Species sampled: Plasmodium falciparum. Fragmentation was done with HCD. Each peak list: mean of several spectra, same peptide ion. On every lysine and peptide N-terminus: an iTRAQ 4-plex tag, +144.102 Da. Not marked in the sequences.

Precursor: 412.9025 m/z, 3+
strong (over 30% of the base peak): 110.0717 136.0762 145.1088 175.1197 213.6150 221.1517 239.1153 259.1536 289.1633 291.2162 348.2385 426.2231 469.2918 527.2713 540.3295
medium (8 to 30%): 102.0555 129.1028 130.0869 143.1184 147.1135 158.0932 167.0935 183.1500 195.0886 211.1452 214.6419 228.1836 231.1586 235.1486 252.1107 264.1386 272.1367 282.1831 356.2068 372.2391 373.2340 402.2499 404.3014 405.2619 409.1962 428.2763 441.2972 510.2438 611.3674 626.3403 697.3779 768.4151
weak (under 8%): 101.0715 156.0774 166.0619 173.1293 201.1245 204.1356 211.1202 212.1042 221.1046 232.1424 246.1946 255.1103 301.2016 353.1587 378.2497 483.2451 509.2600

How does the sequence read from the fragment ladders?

Taking the precursor at m/z 412.9025 with its charge of 3+, we get a neutral mass of 1235.686 Da.

Starting from water plus a proton (19.018), the y series reads from the C-terminus:
y1 175.1197: +156.1019 = R
y2 289.1633: +114.0436 = N
y3 426.2231: +137.0598 = H
y4 527.2713: +101.0482 = T
y5 626.3403: +99.0690 = V
y6 697.3779: +71.0376 = A
y7 768.4151: +71.0372 = A
From the last y ion up to MH+: 468.28 = an unread stretch

b ladder, read from the N-terminal end, beginning with a proton (1.007):
b1 259.1536: +258.1463 = N with the terminal +144.10
b2 356.2068: +97.0532 = P
b3 469.2918: +113.0850 = L/I
b4 540.3295: +71.0377 = A
b5 611.3674: +71.0379 = A

Spectrum assigned to NPIAAVTHNR (calc. 1235.686 Da). The steps do not tell L from I, so the letters chosen there are not shown by the ladders.

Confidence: 99%
Fragment assignments: imm H = 110.0717; whole tag = 145.1088; y1-NH3 = 158.0932; int VT-CO = 173.1293; y1 = 175.1197; int PI-CO = 183.1500; int VT = 201.1245; int TH-CO = 211.1202; int PI = 211.1452; y3++ = 213.6150; int TH-H2O = 221.1046; a1 = 231.1586; int TH = 239.1153; int HN = 252.1107; b1 = 259.1536; y4++ = 264.1386; y2-NH3 = 272.1367; int PIA = 282.1831; y2 = 289.1633; int THN = 353.1587; b2 = 356.2068; y3-NH3 = 409.1962; y3 = 426.2231; a3 = 441.2972; b3 = 469.2918; y4-H2O = 509.2600; y4-NH3 = 510.2438; y4 = 527.2713; b4 = 540.3295; b5 = 611.3674; y5 = 626.3403; y6 = 697.3779; y7 = 768.4151